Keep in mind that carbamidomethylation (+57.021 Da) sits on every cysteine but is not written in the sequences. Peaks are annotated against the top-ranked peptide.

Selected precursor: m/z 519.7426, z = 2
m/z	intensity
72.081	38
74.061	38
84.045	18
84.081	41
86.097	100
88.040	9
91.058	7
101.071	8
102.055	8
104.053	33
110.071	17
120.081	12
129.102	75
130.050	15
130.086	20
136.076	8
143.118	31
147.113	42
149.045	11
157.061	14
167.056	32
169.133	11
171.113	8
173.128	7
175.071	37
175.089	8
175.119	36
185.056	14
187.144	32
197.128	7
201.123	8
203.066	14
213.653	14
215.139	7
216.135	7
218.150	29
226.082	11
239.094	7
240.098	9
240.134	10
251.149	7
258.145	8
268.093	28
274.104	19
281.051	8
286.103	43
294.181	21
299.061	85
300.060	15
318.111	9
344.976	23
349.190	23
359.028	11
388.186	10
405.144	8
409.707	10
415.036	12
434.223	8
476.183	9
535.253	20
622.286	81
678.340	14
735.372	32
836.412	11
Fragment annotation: 74.061 = imm. T; 84.045 = imm. E-H2O; 84.081 = imm. K-NH3; 86.097 = imm. L/I; 88.040 = a1; 102.055 = imm. E; 104.053 = imm. M; 129.102 = y1-H2O; 130.086 = y1-NH3; 147.113 = y1; 175.071 = a2; 185.056 = b2-H2O; 201.123 = y2-NH3; 203.066 = b2; 218.150 = y2; 240.134 = internal LSG-H2O; 258.145 = internal LSG; 274.104 = internal SGE; 286.103 = b3-H2O; 318.111 = internal GEM; 349.190 = y3; 405.144 = internal SGEM; 409.707 = y8-H2O²⁺; 535.253 = y5; 622.286 = y6; 735.372 = y7; 836.412 = y8
Match: DSTLSGEMAK
P(correct): 0.99
Modifications: none; Calculated monoisotopic mass: 1037.4699 Da; Error: +0.7 ppm; Cleavages seen: 7 of 9; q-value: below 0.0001; Protein: F-actin cross-linking protein (DPMN_090261, A0A9D4KXE1); Residues: 613-622; Species: Dreissena polymorpha; Order not fixed by the main ion series: D1-S2, G6-E7

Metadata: Species: Dreissena polymorpha. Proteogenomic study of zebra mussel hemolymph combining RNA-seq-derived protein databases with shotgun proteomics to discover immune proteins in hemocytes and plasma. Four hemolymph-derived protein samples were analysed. Proteolytic enzyme: trypsin. Measurements were performed with Q Exactive as the instrument.